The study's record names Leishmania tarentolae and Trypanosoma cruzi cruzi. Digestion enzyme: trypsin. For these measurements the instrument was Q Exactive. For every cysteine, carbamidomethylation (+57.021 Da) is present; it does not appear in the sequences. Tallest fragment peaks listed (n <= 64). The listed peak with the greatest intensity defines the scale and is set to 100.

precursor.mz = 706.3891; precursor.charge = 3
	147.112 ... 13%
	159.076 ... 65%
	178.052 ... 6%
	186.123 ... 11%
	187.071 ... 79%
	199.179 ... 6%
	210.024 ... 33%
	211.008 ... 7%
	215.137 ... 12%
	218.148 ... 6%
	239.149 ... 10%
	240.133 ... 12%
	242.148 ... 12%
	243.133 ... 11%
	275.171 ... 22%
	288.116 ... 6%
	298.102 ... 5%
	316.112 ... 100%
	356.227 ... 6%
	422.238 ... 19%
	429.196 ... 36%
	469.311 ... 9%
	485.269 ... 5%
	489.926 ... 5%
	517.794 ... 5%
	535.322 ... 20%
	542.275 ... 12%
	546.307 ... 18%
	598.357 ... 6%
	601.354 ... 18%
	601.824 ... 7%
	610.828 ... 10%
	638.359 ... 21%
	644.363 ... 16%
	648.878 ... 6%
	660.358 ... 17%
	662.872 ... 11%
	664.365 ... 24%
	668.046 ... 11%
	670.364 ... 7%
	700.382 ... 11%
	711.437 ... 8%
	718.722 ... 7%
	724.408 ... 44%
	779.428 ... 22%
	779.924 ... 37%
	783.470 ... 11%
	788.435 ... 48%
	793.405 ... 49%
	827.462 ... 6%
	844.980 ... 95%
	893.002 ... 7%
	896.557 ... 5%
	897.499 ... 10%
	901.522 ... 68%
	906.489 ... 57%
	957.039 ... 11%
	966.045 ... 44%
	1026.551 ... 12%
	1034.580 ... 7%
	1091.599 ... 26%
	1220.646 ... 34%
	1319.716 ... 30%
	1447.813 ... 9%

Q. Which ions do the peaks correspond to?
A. 147.112 = y1 +K | 218.148 = y2 +A | 275.171 = y3 +G | 422.238 = y4 +F | 535.322 = y5 +L | 664.365 = y6 +E | 793.405 = y7 +E | 906.489 = y8 +L | 1034.580 = y9 +K | 517.794 = y9++ | 1091.599 = y10 +G | 546.307 = y10++ | 1220.646 = y11 +E | 610.828 = y11++ | 1319.716 = y12 +V | 660.358 = y12++ | 1447.813 = y13 +K | 724.408 = y13++ | 788.435 = y14++ +Q | 844.980 = y15++ +L | 901.522 = y16++ +L | 601.354 = y16+++ | 966.045 = y17++ +E | 644.363 = y17+++ | 668.046 = y18+++ +A | 187.071 = b2 +DA | 316.112 = b3 +E | 429.196 = b4 +L | 542.275 = b5 +L | 897.499 = b8 +QKV | 1026.551 = b9 +E | 662.872 = b12++ +GKL | 601.824 = y11-H2O++ | 779.428 = y14-H2O++ | 779.924 = y14-NH3++ | 893.002 = y16-NH3++ | 957.039 = y17-H2O++ | 298.102 = b3-H2O | 159.076 = a2 | 288.116 = a3 | 700.382 = prec-H2O+++ | 186.123 = GK internal | 215.137 = EL-CO internal | 242.148 = LQ internal | 243.133 = EL internal | 356.227 = QKV internal | 469.311 = LQKV internal | 485.269 = QKVE internal

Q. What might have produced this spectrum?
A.
1. DAELLQKVEGKLEELFGAK - 99%